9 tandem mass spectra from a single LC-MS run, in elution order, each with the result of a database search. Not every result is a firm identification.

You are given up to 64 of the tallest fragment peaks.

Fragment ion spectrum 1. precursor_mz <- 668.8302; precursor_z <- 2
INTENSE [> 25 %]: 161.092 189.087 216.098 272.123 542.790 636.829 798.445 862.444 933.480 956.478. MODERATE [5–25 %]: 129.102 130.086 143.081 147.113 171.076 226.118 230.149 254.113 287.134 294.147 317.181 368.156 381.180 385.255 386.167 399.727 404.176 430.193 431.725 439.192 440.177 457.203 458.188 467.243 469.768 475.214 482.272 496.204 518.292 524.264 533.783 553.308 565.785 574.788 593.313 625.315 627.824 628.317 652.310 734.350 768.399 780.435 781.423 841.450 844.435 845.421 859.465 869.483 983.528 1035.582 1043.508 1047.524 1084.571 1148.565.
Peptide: STTNAPIRN[Deamidated]SM[Oxidation]K - secure, 99%
Peak annotations:
  862.444 y7
  798.445 y7-CH4SO
  636.829 parent-CH4SO++
  956.478 b9
  189.087 b2
  161.092 a2
  216.098 internal TN
  933.480 y8
  272.123 b3-H2O
  542.790 y10-CH4SO++
  475.214 b5
  171.076 b2-H2O
  983.528 y9-CH4SO
  869.483 y8-CH4SO
  1047.524 y9
  1084.571 y10-CH4SO
  574.788 y10++
  129.102 y1-H2O
  147.113 y1
  381.180 y3
  317.181 y3-CH4SO
  482.272 internal PIRN[Deamidated]
  1148.565 y10
  841.450 b8
  287.134 internal TNA
  386.167 b4-H2O
  130.086 y1-NH3
  431.725 y7++
  844.435 y7-H2O
  524.264 y9++
  404.176 b4
  467.243 y8++
  294.147 y2
  845.421 y7-NH3
  230.149 y2-CH4SO
  1043.508 b10
  496.204 y4
  593.313 y11-CH4SO++
  399.727 y7-CH4SO++
  458.188 b5-NH3
  457.203 b5-H2O
  652.310 y5
  625.315 y11++
  565.785 y10-H2O++

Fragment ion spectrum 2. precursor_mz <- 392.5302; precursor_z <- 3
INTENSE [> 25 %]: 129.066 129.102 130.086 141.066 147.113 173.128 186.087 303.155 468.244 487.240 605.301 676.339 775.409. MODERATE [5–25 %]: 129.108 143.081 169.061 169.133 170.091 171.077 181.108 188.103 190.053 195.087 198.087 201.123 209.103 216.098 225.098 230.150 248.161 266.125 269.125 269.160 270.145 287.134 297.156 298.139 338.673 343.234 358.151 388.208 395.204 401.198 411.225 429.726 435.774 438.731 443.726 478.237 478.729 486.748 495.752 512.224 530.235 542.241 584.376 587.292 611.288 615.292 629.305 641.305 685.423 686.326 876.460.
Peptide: GGANTVAHGYTK - secure, 99%
Peak annotations:
  129.102 y1-H2O
  676.339 y6
  468.244 y4
  147.113 y1
  487.240 y9-NH3++
  130.086 y1-NH3
  605.301 y5
  775.409 y7
  173.128 internal TV-CO
  303.155 y5++
  129.066 internal GA
  186.087 b3
  248.161 y2
  188.103 internal NT-CO
  438.731 y8++
  338.673 y6++
  216.098 internal NT
  198.087 internal NT-H2O
  486.748 y9-H2O++
  495.752 y9++
  388.208 y7++
  201.123 internal TV
  209.103 internal AH
  266.125 internal AHG
  411.225 y3
  195.087 internal HG
  269.125 internal ANT-H2O
  429.726 y8-H2O++
  587.292 y5-H2O
  876.460 y8
  358.151 internal HGY
  230.150 y2-H2O
  287.134 internal ANT
  181.108 internal AH-CO

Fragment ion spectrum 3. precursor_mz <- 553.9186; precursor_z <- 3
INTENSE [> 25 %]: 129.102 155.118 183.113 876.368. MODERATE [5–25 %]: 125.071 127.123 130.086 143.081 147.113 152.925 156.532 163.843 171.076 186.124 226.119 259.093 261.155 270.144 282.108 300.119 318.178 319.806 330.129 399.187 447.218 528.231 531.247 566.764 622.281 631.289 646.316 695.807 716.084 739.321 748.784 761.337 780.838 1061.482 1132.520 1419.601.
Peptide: [Delta:H(2)C(2)]-VGSEEAGKDDAQEGNK - favoured, 65%
Peak annotations:
  129.102 y1-H2O
  183.113 b2
  876.368 y8
  155.118 a2
  566.764 y11++
  147.113 y1
  130.086 y1-NH3
  1061.482 y10
  531.247 y10++
  646.316 y6
  528.231 b5
  739.321 y14++
  631.289 y12++
  1132.520 y11
  447.218 y4
  186.124 internal GK
  330.129 internal EEA
  622.281 y12-H2O++
  695.807 y13++
  761.337 y7
  261.155 y2
  270.144 b3
  318.178 y3
  259.093 internal EE
  399.187 b4

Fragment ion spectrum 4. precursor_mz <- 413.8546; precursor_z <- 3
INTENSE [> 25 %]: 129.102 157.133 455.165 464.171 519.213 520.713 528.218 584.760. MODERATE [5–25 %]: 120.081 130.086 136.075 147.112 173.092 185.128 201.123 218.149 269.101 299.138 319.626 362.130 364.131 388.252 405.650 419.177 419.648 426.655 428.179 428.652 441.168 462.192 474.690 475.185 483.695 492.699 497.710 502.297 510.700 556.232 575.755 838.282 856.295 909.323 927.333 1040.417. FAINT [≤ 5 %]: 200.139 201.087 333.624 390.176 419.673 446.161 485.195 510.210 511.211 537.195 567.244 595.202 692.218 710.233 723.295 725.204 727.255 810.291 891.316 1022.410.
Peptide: ALAENEGEGIAK with a calcium ion in place of two protons (+37.947 Da); the site is not settled - probable, 90%
Peak annotations:
  157.133 a2
  528.218 y10++
  519.213 y10-H2O++
  584.760 y11++
  129.102 y1-H2O
  130.086 y1-NH3
  575.755 y11-H2O++
  147.112 y1
  428.179 y8++
  185.128 b2
  909.323 b9
  483.695 y9-H2O++
  218.149 y2
  201.123 y2-NH3
  173.092 internal AE-CO
  419.177 y8-H2O++
  492.699 y9++
  388.252 y4
  891.316 b9-H2O
  390.176 y11+++
  201.087 internal AE
  200.139 y2-H2O
  1022.410 b10
  723.295 y7-H2O

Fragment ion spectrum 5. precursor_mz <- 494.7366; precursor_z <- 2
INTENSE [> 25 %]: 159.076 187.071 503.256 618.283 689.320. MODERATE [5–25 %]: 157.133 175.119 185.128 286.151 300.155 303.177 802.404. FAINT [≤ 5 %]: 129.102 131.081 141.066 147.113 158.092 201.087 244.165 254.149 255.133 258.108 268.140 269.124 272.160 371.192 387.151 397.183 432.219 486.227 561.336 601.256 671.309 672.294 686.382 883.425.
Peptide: DAIADAEQR - secure, 99%
Peak annotations:
  689.320 y6
  618.283 y5
  503.256 y4
  187.071 b2
  159.076 a2
  303.177 y2
  802.404 y7
  300.155 b3
  157.133 internal AI-CO
  175.119 y1
  286.151 y2-NH3
  185.128 internal AI
  432.219 y3
  272.160 a3
  672.294 y6-NH3
  258.108 internal EQ
  671.309 y6-H2O
  158.092 y1-NH3
  601.256 y5-NH3
  371.192 b4
  201.087 internal AE
  387.151 internal ADAE

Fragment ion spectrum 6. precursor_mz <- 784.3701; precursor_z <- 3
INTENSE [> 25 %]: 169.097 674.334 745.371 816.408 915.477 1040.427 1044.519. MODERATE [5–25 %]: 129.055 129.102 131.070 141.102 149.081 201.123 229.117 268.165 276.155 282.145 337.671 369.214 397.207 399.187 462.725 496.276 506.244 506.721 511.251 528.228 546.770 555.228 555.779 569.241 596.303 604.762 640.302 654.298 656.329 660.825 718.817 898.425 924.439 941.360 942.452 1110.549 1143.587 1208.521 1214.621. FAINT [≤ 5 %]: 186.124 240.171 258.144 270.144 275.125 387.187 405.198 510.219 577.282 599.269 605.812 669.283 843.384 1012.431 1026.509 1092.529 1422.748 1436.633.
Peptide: KKDTS[Phospho]GEDVPAVEVAAPATEEK - favoured, 70%; else KKDT[Phospho]SGEDVPAVEVAAPATEEK - outside chance, 25%
The fragments leave the site open.
Peak annotations under the best match:
  674.334 y6
  816.408 y8
  745.371 y7
  169.097 internal PA
  1040.427 b9
  1044.519 y10
  915.477 y9
  397.207 internal PAVE
  942.452 b9-H3PO4
  604.762 b11++
  141.102 internal PA-CO
  268.165 internal VPA
  718.817 b13++
  506.244 y4
  654.298 b12++
  1208.521 b11
  1110.549 b11-H3PO4
  229.117 internal VE
  528.228 internal PATEE
  1143.587 y11
  656.329 y6-H2O
  276.155 y2
  941.360 b8
  496.276 internal PAVEV
  201.123 internal VE-CO
  569.241 b10++
  555.779 b11-H3PO4++
  399.187 internal PATE
  337.671 y6++
  129.102 b2++
  1214.621 y12
  1436.633 b13
  240.171 b2-NH3
  387.187 y3-H2O
  1012.431 a9
  1026.509 y10-H2O
  577.282 y5
  405.198 y3
  270.144 internal PAT
  843.384 b8-H3PO4
  258.144 y2-H2O

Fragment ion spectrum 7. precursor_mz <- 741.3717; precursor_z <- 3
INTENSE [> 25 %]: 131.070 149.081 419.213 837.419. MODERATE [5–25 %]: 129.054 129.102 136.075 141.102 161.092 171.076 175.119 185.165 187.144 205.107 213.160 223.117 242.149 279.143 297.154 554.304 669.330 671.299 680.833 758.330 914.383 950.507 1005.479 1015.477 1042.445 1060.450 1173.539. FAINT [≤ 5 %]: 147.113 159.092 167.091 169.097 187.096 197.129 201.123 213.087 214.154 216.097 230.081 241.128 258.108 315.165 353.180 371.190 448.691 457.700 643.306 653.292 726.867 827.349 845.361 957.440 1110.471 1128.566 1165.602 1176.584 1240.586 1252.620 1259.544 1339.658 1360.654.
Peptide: VIPN[Deamidated]GNSSLSSSQLPADEIHR - favoured, 80%; else VIPNGN[Deamidated]SSLSSSQLPADEIHR - outside chance, 15%
The fragments leave the site open.
Peak annotations under the best match:
  837.419 y7
  419.213 y7++
  185.165 a2
  1005.479 y19++
  950.507 y8
  175.119 y1
  554.304 y4
  669.330 y5
  213.160 b2
  242.149 internal QL
  141.102 internal PA-CO
  1339.658 y12
  216.097 internal SQ
  169.097 internal PA
  201.123 internal SL
  1252.620 y11
  214.154 internal QL-CO
  1165.602 y10
  213.087 internal PN[Deamidated]

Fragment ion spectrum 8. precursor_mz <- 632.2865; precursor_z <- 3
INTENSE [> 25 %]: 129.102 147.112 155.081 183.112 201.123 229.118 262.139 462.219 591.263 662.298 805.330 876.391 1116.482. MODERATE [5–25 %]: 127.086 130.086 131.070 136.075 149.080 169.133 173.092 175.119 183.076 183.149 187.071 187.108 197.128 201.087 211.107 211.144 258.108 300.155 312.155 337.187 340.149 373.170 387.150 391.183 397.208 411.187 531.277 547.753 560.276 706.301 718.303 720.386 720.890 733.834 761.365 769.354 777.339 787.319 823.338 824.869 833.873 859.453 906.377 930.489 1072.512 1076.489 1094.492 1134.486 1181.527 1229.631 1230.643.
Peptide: EVEAGEVSPVDVAEAEDK with a sodium ion in place of a proton (+21.982 Da); the site is not settled - probable, 90%
Peak annotations:
  201.123 a2
  662.298 y6
  262.139 y2
  591.263 y5
  1116.482 b11-H2O
  129.102 y1-H2O
  147.112 y1
  462.219 y4
  229.118 b2
  211.107 b2-H2O
  761.365 y7
  833.873 y16++
  1094.492 y10
  1181.527 y11
  769.354 y15++
  169.133 internal PV-CO
  1134.486 b11
  201.087 internal EA
  733.834 y14++
  340.149 b3-H2O
  130.086 y1-NH3
  187.108 internal VS
  187.071 internal GE
  373.170 y3-H2O
  391.183 y3
  824.869 y16-H2O++
  258.108 internal EAG
  197.128 internal PV
  411.187 b4-H2O
  1076.489 y10-H2O
  183.076 internal EA-H2O
  300.155 internal VEA
  387.150 internal EAGE
  173.092 internal EA-CO
  547.753 y10++

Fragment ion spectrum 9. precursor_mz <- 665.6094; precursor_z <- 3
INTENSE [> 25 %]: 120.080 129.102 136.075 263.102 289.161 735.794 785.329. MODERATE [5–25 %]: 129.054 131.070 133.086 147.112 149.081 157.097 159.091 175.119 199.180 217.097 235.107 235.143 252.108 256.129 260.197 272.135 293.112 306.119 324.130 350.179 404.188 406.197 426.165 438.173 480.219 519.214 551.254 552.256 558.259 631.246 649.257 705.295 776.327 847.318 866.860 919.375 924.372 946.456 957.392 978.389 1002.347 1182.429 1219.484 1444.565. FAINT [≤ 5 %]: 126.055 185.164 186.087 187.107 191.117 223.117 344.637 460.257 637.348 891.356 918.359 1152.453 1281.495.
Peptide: FDYVANDAVSDAWDDNR + a sodium ion in place of a proton (+21.982 Da) (site open) - probable, 90%
Peak annotations:
  120.080 imm(F)
  136.075 imm(Y)
  289.161 y2
  735.794 y13++
  785.329 y14++
  263.102 b2
  235.107 a2
  866.860 y15++
  175.119 y1
  776.327 y6
  519.214 y4
  705.295 y5
  404.188 y3
  159.091 imm(W)
  924.372 y16++
  847.318 b7
  426.165 b3
  272.135 y2-NH3
  978.389 y8
  1219.484 b11
  891.356 y7
  344.637 y5-NH3++
  187.107 internal VS
  918.359 b8
  186.087 internal AN

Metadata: Organism(s): Marchantia polymorpha. The protease here was trypsin. Instrument used: Orbitrap Exploris 480. Fragmentation used: HCD.